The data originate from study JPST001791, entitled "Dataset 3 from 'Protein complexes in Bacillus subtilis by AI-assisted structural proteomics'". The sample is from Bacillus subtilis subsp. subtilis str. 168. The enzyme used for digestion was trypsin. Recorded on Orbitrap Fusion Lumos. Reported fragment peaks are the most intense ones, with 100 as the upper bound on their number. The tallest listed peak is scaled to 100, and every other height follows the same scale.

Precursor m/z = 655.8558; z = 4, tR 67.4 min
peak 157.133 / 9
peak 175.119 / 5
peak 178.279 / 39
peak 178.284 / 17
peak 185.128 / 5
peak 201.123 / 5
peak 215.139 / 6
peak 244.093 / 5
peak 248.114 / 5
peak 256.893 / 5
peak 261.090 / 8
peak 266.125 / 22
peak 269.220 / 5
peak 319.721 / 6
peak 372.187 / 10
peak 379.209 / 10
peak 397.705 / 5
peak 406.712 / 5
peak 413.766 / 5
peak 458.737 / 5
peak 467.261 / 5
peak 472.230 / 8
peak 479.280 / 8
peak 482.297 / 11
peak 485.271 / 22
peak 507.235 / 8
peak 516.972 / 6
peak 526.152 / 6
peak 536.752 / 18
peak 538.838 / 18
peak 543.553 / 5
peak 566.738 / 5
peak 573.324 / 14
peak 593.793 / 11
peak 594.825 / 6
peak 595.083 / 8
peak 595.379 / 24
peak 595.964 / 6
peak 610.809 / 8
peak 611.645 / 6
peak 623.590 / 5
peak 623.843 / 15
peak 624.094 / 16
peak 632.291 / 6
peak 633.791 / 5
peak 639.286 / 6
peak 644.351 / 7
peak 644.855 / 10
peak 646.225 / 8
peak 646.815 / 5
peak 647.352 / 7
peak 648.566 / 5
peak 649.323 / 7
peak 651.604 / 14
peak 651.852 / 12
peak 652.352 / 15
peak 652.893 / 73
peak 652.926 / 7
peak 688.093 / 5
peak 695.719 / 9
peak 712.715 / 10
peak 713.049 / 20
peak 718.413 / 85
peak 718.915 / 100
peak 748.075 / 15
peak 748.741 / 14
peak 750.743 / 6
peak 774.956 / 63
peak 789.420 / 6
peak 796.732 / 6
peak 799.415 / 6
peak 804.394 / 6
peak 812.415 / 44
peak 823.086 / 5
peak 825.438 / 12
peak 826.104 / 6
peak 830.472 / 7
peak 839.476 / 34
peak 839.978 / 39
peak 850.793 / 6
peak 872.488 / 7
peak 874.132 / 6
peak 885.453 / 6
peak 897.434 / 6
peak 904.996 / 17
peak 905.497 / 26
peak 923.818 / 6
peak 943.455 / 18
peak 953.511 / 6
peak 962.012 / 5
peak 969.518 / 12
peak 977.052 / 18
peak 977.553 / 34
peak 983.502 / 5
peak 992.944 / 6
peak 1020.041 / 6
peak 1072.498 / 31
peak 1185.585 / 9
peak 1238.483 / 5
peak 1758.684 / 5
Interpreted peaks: y12++ isotope at 718.915 | y12++ at 718.413 | y11++ at 652.893 | y13++ at 774.956 | b8 at 812.415 | y14++ isotope at 839.978 | y14++ at 839.476 | b10 at 1072.498 | y15++ isotope at 905.497 | y10++ at 595.379 | b5 at 485.271 | y18+++ isotope at 713.049 | b9 at 943.455 | y9++ at 538.838 | b10++ at 536.752 | y15++ at 904.996 | y21++++ isotope at 624.094 | y21++++ at 623.843 | prec-NH3++++ at 651.604 | prec-NH3++++ isotope at 651.852 | y16++ at 969.518 | y8++ at 482.297 | y18+++ at 712.715 | b4 at 372.187 | b11 at 1185.585 | y12+++ at 479.280 | y20++++ at 595.083 | b9++ at 472.230 | int EM at 261.090 | y14-H2O++ at 830.472 | prec+++ at 874.132 | y13+++ at 516.972 | y17++ at 1020.041 | b8-H2O++ at 397.705 | b5-H2O at 467.261 | y7++ at 413.766 | b8++ at 406.712 | y1 at 175.119 | b3 at 244.093
Best candidate: AGDKLPTEMELMDILHVSRPVLR
Estimated confidence: 99%
Other contenders: nothing close
Calculated mass: 2619.3877 Da | Share of listed intensity explained: 62% | Bonds covered: 16 of 22 | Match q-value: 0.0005 | Protein's organism: Bacillus subtilis | Observed mass: 2619.394 Da | Stretches of unproven order: A1-G2, V17-L22